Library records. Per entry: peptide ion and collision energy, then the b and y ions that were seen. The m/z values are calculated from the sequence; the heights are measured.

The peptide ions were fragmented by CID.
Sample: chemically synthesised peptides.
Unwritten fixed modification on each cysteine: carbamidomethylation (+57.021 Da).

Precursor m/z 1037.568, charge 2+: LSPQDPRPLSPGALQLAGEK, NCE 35
404.21 / 10 <y4+>; 517.30 / 10 <y5+>
541.26 / 20 <b5+>; 758.44 / 40 <y7+>
767.44 / 999 <y15++>; 794.42 / 10 <b7+>
937.51 / 90 <y18++>; 964.52 / 20 <b19++>
981.03 / 10 <y19++>; 983.55 / 30 <y10+>
1280.72 / 40 <y13+>; 1533.87 / 140 <y15+>

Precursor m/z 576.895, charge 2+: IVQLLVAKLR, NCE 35
175.12 / 60 <y1+>; 213.16 / 110 <b2+>
288.20 / 130 <y2+>; 293.71 / 50 <y5++>
341.22 / 360 <b3+>; 350.25 / 20 <y6++>
406.79 / 40 <y7++>; 416.30 / 220 <y3+>
433.30 / 30 <b8++>; 454.30 / 280 <b4+>
470.82 / 599 <y8++>; 487.34 / 509 <y4+>
489.84 / 40 <b9++>; 520.35 / 350 <y9++>
567.39 / 999 <b5+>; 586.40 / 719 <y5+>
666.45 / 110 <b6+>; 699.49 / 719 <y6+>
737.49 / 90 <b7+>; 812.57 / 569 <y7+>
865.59 / 30 <b8+>; 940.63 / 470 <y8+>
978.67 / 110 <b9+>; 1039.70 / 20 <y9+>

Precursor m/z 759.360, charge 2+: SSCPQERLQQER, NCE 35
304.16 / 60 <y2+>; 335.10 / 40 <b3+>
415.24 / 480 <y6++>; 432.22 / 140 <y3+>
479.76 / 40 <y7++>; 543.75 / 120 <b9++>
560.28 / 230 <y4+>; 592.31 / 629 <y9++>
607.78 / 10 <b10++>; 672.33 / 320 <y10++>
673.36 / 480 <y5+>; 689.26 / 90 <b6+>
715.84 / 100 <y11++>; 829.46 / 270 <y6+>
845.36 / 240 <b7+>; 958.44 / 210 <b8+>
1086.50 / 380 <b9+>; 1183.62 / 20 <y9+>
1214.56 / 190 <b10+>; 1343.65 / 999 <y10+>

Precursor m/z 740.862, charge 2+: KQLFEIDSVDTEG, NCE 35
257.16 / 20 <b2+>; 306.13 / 100 <y3+>
370.24 / 110 <b3+>; 421.16 / 150 <y4+>
437.74 / 30 <b7++>; 481.25 / 40 <b8++>
517.31 / 250 <b4+>; 520.22 / 60 <y5+>
530.79 / 20 <b9++>; 588.30 / 100 <b10++>
607.26 / 160 <y6+>; 638.82 / 500 <b11++>
646.36 / 500 <b5+>; 703.35 / 999 <b12++>
722.28 / 529 <y7+>; 759.44 / 639 <b6+>
835.37 / 250 <y8+>; 874.47 / 310 <b7+>
961.50 / 160 <b8+>; 964.41 / 160 <y9+>
1060.57 / 659 <b9+>; 1111.48 / 110 <y10+>
1175.59 / 240 <b10+>; 1224.56 / 30 <y11+>
1276.64 / 230 <b11+>

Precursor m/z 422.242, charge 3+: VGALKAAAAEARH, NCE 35
156.08 / 80 <y1+>; 157.10 / 70 <b2+>
192.11 / 40 <y3++>; 228.13 / 50 <b3+>
256.63 / 50 <y4++>; 270.68 / 20 <b6++>
292.15 / 200 <y5++>; 312.18 / 40 <y2+>
327.67 / 110 <y6++>; 341.22 / 60 <b4+>
341.72 / 80 <b8++>; 363.19 / 80 <y7++>
377.23 / 70 <b9++>; 383.21 / 270 <y3+>
398.71 / 70 <y8++>; 441.76 / 40 <b10++>
462.75 / 110 <y9++>; 469.31 / 10 <b5+>
477.27 / 20 <b11++>; 512.26 / 280 <y4+>
519.30 / 220 <y10++>; 540.35 / 20 <b6+>
554.81 / 729 <y11++>; 583.29 / 999 <y5+>
611.39 / 50 <b7+>; 654.33 / 70 <y6+>
682.42 / 130 <b8+>; 725.37 / 30 <y7+>
753.46 / 60 <b9+>; 796.41 / 30 <y8+>
882.50 / 30 <b10+>

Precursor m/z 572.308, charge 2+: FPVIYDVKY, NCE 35
182.08 / 100 <y1+>; 245.13 / 180 <b2+>
310.18 / 220 <y2+>; 344.20 / 230 <b3+>
409.24 / 839 <y3+>; 450.25 / 50 <y7++>
457.28 / 220 <b4+>; 481.77 / 200 <b8++>
498.77 / 749 <y8++>; 524.27 / 80 <y4+>
620.34 / 60 <b5+>; 687.33 / 549 <y5+>
735.37 / 999 <b6+>; 800.42 / 400 <y6+>
834.44 / 500 <b7+>; 899.49 / 420 <y7+>
962.53 / 180 <b8+>; 996.54 / 80 <y8+>